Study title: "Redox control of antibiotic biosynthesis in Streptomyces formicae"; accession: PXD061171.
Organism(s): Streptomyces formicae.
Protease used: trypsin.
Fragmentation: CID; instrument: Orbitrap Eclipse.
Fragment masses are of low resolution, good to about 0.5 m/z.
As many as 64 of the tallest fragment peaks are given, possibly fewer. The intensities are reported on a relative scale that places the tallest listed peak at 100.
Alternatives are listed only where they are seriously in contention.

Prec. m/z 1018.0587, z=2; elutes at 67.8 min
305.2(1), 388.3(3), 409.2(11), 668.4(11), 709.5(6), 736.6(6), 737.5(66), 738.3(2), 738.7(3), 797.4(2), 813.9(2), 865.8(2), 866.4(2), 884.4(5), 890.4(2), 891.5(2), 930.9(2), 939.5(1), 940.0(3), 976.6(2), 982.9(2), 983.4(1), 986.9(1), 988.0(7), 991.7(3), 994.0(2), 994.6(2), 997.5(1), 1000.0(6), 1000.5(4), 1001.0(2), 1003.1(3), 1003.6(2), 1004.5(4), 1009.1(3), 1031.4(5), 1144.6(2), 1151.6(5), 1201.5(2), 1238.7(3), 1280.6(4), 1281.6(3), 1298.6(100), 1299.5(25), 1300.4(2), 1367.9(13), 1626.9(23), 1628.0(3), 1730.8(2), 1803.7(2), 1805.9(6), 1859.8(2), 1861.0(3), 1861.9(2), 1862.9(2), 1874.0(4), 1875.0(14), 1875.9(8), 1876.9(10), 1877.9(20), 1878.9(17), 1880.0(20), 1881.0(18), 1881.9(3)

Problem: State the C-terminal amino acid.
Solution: Arginine (R).

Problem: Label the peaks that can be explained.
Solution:
  1298.6 y12
  737.5 b1
  1299.5 y12 M+1
  1626.9 b10
  1367.9 b7
  409.2 y3
  668.4 y6
  709.5 a1
  1031.4 y9
  1151.6 b5
  884.4 y8
  1280.6 y12-H2O
  1004.5 b4
  1861.0 b12
  1009.1 parent-H2O²⁺
  1628.0 b10 M+1
  1238.7 b6
  1861.9 b12 M+1
  813.9 b10²⁺
  866.4 y8-H2O
  305.2 y2-NH3

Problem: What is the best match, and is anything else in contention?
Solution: (+304.21)-K(+304.21)PGLFSEGSDSFR
Probability correct: 99%
Also possible: none